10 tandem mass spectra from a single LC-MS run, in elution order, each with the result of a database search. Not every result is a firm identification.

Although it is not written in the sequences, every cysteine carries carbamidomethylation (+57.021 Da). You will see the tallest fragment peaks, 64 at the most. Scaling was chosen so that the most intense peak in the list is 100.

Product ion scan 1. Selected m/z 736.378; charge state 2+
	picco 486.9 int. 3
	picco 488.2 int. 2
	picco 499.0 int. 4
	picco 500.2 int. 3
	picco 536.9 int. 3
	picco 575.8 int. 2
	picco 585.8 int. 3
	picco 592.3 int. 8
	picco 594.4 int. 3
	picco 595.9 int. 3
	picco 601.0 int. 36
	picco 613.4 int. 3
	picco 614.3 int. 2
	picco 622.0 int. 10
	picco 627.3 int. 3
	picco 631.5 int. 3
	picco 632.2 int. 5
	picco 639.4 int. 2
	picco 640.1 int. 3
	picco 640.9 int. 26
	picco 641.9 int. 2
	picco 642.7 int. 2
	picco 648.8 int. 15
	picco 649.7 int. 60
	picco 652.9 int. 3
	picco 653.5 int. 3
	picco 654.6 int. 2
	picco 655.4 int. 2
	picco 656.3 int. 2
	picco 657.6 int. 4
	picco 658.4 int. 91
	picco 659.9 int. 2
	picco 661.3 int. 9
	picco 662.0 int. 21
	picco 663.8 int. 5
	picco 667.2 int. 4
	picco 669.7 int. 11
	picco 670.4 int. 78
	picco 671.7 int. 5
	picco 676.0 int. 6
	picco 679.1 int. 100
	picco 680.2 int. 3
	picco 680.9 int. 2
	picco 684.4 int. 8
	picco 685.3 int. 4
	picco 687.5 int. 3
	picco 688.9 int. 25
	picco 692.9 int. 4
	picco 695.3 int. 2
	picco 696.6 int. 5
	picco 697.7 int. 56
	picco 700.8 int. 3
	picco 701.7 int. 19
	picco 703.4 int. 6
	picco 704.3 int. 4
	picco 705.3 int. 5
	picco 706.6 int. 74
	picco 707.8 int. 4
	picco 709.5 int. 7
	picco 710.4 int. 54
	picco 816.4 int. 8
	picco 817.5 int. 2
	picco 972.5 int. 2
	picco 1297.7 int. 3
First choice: DNGGRRISQQGQR
Estimated confidence: very high, 98%
PTMs: none | Observed mass: 1470.741 Da | Residues whose order the peaks leave open: G3-R5, S8-Q9, Q10-Q12
Marked peaks: 679.1 = y12++, 649.7 = b12++, 622.0 = y11++, 816.4 = y7, 703.4 = y6, 704.3 = y6 M+1, 1297.7 = b12, 656.3 = b6, 972.5 = y8, 639.4 = b6-NH3, 817.5 = y7 M+1, 488.2 = y4

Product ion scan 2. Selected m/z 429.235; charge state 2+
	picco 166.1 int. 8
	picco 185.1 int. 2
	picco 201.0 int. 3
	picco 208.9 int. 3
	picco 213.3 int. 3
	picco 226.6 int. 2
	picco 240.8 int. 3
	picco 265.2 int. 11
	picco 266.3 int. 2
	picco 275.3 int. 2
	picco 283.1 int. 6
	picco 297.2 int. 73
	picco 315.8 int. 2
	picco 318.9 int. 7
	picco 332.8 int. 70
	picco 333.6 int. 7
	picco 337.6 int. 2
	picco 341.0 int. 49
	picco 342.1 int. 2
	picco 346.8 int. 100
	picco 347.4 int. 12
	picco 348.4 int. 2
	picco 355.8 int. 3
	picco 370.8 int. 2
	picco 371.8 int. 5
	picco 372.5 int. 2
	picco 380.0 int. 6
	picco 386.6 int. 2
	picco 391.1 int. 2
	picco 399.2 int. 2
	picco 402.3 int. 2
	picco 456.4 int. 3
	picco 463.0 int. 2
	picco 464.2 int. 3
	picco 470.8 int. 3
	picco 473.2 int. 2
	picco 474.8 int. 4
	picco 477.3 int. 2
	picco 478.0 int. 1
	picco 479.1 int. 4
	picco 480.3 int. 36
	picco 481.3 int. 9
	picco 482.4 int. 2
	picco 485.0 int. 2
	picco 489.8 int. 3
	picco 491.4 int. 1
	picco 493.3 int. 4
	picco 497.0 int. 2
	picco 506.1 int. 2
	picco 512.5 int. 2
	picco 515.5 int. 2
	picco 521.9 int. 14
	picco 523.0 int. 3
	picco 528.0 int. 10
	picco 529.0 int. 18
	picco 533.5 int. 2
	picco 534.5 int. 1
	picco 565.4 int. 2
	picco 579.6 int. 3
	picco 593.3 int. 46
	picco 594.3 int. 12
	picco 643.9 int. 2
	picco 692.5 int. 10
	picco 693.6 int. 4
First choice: DRAHLVF
Estimated confidence: high, 90%
PTMs: none | Taxon: Schizosaccharomyces pombe | Observed mass: 856.455 Da | Residues whose order the peaks leave open: D1-H4
Marked peaks: 346.8 = b6++, 297.2 = b5++, 593.3 = b5, 480.3 = b4, 594.3 = b5 M+1, 265.2 = y2, 692.5 = b6, 481.3 = b4 M+1, 166.1 = y1, 693.6 = b6 M+1

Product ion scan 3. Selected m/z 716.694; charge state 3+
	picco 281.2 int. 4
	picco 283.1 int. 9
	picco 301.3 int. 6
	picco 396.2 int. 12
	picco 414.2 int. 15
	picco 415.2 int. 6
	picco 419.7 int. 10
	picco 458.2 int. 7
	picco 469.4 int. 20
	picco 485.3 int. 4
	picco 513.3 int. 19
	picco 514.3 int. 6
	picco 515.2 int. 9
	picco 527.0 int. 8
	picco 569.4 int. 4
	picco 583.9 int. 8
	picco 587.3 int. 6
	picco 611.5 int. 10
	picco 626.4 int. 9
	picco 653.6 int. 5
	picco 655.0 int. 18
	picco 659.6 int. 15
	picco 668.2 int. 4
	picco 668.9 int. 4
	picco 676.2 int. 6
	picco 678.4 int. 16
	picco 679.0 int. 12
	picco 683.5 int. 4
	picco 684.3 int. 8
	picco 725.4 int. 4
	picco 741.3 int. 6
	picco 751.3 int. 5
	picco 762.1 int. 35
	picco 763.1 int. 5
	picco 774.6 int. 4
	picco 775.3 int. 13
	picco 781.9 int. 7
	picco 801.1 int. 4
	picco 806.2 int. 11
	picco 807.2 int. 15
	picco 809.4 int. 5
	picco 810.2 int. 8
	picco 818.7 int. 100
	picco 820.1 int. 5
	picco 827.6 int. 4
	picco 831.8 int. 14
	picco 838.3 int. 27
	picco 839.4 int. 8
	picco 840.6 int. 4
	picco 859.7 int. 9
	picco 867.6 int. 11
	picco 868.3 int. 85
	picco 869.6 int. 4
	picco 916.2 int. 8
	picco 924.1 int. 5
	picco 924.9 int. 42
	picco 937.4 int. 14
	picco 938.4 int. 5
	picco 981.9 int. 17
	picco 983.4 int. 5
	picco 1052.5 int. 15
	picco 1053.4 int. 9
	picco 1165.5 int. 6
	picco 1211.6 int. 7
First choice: DADINGLRQVLDNLTM(+15.99)EKS
Estimated confidence: high, 90%
Also possible: DGKLVIDGNAIDVHNERDPA, very low, 5%
PTMs: oxidation on M16 | Taxon: Homo sapiens | Observed mass: 2147.060 Da | Residues whose order the peaks leave open: N5-G6, R8-Q9, V10-D12, N13-T15, M16-S19
Marked peaks for the first candidate: 838.3 = y7, 655.0 = y17+++, 981.9 = y17++, 678.4 = y18+++, 867.6 = y15++, 839.4 = y7 M+1, 781.9 = y13++, 1165.5 = y10, 924.1 = y16++, 820.1 = b15++, 983.4 = b9, 725.4 = y12++

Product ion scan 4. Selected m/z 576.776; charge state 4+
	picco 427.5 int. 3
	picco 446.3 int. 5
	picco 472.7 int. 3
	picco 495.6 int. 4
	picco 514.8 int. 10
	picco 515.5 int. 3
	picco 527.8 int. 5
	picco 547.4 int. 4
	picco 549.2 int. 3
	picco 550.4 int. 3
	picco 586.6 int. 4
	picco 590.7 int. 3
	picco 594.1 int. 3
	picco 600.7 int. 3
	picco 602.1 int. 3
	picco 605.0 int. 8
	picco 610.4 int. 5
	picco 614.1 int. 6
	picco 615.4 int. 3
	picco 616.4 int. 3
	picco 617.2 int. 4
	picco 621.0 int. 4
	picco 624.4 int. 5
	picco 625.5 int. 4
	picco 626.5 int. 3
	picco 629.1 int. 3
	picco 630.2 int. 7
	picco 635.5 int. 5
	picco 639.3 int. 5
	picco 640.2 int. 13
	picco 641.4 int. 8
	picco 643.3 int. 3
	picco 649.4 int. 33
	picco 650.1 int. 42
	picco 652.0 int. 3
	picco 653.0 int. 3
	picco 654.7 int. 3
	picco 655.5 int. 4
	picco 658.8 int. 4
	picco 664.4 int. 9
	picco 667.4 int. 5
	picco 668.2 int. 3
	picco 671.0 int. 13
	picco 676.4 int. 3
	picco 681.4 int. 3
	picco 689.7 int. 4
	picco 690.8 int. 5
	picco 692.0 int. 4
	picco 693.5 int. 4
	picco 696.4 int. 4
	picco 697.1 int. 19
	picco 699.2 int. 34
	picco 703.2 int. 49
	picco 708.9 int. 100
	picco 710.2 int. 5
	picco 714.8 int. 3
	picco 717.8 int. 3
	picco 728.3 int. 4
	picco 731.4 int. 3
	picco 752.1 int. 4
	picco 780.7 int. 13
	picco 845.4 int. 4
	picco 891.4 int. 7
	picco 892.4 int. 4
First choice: DFMHRNNIPTAVYKSFSNY
Estimated confidence: high, 90%
PTMs: none | Taxon: Schizosaccharomyces pombe | Observed mass: 2303.075 Da | Residues whose order the peaks leave open: D1-A11, S15-Y19
Marked peaks: 699.2 = b12++, 649.4 = b11++, 780.7 = b13++, 640.2 = b11-H2O++, 514.8 = b8++ or b13-H2O+++, 617.2 = y5

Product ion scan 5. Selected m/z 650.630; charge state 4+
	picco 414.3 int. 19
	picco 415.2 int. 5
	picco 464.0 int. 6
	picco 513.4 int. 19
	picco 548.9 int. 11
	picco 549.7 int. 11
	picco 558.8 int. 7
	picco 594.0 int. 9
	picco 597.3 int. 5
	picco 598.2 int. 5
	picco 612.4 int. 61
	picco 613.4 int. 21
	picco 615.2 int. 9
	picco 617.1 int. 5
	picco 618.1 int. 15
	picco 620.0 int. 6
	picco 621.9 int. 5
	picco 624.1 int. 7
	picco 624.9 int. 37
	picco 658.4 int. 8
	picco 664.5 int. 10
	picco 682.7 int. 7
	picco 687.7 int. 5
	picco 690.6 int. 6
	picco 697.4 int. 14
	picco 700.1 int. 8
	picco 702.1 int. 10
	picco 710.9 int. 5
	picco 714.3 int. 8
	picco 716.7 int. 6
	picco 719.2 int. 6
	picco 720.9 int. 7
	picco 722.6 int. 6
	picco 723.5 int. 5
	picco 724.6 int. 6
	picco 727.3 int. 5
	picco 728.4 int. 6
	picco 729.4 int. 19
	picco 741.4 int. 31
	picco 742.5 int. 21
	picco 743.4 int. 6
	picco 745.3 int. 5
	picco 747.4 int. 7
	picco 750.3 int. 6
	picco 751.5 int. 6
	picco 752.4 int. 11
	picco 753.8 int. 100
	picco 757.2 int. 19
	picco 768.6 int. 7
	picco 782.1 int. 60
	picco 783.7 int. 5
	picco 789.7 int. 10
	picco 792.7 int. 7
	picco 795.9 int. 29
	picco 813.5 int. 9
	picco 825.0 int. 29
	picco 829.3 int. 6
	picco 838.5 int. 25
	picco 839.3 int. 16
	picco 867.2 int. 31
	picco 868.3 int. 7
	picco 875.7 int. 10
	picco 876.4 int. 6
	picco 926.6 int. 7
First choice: none found
Observed mass: 2598.491 Da

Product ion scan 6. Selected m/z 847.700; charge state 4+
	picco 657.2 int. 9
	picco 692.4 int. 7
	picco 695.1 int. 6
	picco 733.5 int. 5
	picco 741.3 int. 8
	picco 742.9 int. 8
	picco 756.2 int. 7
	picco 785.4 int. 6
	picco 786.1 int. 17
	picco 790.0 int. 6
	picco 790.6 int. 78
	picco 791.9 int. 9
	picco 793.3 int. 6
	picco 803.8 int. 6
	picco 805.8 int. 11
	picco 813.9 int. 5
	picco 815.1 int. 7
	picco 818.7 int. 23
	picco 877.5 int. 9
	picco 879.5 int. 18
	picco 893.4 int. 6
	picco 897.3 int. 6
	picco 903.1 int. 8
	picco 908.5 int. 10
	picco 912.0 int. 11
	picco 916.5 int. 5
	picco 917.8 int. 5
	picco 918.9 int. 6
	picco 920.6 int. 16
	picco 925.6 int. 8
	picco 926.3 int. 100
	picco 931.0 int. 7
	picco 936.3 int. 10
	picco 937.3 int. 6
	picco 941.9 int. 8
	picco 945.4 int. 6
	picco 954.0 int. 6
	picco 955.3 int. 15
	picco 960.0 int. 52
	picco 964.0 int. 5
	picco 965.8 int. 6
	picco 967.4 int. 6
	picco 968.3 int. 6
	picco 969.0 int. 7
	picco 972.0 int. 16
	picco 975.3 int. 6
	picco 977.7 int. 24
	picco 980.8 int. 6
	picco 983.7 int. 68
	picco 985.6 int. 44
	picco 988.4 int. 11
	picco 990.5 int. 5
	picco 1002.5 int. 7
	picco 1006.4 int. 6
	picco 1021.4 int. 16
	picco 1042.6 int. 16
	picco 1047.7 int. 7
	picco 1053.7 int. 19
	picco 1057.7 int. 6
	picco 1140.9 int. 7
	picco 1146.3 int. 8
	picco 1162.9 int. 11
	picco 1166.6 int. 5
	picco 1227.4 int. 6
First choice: DDPIATPLIKQLNPDFVKPSRPFMRLSYE
Estimated confidence: moderate, 80%
Observed mass: 3386.771 Da
Marked peaks: 926.3 = y23+++, 983.7 = y25+++, 960.0 = b25+++ or y24+++, 1042.6 = y8, 1162.9 = y19++, 908.5 = a9, 936.3 = b9 or y15++, 657.2 = y16+++, 945.4 = y7

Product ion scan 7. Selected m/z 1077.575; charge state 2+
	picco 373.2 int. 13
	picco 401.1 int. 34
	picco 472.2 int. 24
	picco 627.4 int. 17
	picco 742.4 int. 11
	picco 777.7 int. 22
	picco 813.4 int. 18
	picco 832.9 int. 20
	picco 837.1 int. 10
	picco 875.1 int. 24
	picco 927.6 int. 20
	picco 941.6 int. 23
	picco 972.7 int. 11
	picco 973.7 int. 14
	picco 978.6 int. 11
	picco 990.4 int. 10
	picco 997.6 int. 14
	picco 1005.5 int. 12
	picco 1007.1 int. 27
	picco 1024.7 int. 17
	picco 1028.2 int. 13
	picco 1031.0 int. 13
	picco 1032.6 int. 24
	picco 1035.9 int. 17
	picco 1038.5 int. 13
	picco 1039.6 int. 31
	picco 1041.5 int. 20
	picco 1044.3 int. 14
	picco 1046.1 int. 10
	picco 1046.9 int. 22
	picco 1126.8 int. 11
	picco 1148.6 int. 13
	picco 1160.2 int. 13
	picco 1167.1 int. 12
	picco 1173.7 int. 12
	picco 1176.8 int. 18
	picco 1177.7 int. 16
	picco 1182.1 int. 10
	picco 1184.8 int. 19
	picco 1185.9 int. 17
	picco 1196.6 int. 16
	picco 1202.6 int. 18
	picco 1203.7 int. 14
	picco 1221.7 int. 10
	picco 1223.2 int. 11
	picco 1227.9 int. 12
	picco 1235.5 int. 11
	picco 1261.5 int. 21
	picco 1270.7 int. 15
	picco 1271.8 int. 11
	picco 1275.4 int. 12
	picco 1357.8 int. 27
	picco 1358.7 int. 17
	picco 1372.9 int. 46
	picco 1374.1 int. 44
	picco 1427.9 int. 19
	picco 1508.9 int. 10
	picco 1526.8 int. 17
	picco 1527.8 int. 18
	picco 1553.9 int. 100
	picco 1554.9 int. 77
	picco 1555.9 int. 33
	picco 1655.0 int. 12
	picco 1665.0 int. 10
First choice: none found
Observed mass: 2153.135 Da

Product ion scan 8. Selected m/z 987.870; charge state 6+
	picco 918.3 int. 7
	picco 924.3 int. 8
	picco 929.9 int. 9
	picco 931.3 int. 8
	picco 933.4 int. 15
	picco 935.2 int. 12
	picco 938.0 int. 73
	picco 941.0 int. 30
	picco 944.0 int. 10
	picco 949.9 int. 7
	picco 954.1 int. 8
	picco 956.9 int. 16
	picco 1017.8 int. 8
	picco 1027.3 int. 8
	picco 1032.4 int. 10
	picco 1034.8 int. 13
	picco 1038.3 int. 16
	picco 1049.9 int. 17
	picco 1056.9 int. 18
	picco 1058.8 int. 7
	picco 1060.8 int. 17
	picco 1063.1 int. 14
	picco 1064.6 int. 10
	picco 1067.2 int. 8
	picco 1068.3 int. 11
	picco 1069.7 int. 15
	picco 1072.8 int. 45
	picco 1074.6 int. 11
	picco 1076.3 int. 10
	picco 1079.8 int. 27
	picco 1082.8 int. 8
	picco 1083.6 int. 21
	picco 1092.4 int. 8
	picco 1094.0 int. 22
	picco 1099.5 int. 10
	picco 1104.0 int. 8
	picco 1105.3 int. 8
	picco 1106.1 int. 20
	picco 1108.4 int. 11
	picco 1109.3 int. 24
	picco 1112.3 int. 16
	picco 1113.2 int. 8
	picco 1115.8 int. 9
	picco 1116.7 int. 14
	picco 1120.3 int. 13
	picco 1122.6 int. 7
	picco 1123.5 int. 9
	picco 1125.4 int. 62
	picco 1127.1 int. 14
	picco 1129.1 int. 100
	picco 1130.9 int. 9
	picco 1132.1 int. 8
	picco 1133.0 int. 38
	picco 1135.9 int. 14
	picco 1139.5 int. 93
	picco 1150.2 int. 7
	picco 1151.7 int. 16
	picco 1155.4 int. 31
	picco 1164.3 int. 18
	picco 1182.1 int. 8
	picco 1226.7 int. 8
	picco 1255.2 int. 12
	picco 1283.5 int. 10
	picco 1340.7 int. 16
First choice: unassigned
Observed mass: 5921.176 Da

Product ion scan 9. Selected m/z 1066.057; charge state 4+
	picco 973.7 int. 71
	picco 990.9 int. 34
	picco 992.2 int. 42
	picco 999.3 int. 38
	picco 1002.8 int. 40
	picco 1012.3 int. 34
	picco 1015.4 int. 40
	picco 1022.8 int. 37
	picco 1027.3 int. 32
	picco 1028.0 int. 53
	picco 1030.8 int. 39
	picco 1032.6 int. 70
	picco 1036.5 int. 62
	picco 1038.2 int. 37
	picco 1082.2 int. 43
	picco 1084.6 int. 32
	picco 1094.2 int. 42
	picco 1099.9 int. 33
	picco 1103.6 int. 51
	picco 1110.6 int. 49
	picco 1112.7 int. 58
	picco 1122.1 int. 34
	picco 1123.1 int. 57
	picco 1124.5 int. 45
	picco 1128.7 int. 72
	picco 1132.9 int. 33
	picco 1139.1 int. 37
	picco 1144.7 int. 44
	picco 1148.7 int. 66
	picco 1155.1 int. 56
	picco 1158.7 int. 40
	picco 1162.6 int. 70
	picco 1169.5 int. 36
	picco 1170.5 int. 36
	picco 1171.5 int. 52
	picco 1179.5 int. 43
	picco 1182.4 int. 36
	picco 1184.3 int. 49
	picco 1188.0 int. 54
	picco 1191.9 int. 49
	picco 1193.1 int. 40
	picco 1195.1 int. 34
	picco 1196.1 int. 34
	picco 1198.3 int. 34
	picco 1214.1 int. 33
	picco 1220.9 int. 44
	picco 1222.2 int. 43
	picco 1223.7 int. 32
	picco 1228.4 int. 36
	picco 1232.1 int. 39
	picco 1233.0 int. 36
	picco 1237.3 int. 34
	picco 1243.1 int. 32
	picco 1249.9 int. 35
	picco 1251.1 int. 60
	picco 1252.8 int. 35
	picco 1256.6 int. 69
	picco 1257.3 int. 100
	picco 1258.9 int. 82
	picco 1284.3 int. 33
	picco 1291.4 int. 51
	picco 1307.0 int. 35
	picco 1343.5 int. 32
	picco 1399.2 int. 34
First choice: unidentified
Observed mass: 4260.199 Da

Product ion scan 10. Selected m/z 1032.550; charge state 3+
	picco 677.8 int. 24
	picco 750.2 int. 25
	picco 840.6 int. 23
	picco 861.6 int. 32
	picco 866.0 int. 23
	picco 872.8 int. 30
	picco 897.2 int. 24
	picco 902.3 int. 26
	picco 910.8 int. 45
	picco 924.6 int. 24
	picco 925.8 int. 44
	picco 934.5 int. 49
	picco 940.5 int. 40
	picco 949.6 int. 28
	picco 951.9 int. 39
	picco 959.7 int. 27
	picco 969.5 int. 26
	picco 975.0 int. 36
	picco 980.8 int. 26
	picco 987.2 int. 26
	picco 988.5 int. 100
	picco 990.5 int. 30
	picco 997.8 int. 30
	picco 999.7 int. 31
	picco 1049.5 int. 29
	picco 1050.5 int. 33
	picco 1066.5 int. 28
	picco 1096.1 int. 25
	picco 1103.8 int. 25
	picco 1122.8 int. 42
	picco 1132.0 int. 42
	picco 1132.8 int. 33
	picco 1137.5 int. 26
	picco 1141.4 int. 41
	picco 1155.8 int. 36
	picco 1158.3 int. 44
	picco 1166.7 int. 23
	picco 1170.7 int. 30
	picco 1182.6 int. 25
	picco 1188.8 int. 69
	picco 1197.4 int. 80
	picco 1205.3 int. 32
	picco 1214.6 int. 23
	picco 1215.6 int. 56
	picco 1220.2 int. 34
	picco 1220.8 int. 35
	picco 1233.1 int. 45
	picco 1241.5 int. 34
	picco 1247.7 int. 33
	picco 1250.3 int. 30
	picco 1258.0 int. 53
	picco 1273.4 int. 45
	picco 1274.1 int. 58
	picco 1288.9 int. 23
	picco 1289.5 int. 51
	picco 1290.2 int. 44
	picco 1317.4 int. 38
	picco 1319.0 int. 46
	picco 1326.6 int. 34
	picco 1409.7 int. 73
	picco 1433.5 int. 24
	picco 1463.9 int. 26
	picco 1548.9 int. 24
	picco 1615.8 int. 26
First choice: (+42.01)-SCIFCKIVKGDIPCVKLAETALSLAFL
Estimated confidence: high, 85%
PTMs: acetylation on the N-terminus | Taxon: Schizosaccharomyces pombe | Observed mass: 3094.628 Da | Residues whose order the peaks leave open: S1-V8, G10-I12, P13-V15, K16-A18, E19-S23, L24-A25, F26-L27
Marked peaks: 1409.7 = b25++, 1274.1 = y23++ or b22++, 910.8 = b15++, 1317.4 = b23++, 1050.5 = b8, 1066.5 = b18++, 959.7 = y18++, 1463.9 = b12

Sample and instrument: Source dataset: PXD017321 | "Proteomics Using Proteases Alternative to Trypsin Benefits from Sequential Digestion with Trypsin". Source organism: Schizosaccharomyces pombe OY26. The sample: strain: oy26; material: whole cell lysate; extract: in-gel digest with AspN. enzyme=Asp-N. These are CID spectra acquired on LTQ Orbitrap Elite. Low-resolution MS/MS; allow 0.5 m/z on fragment masses.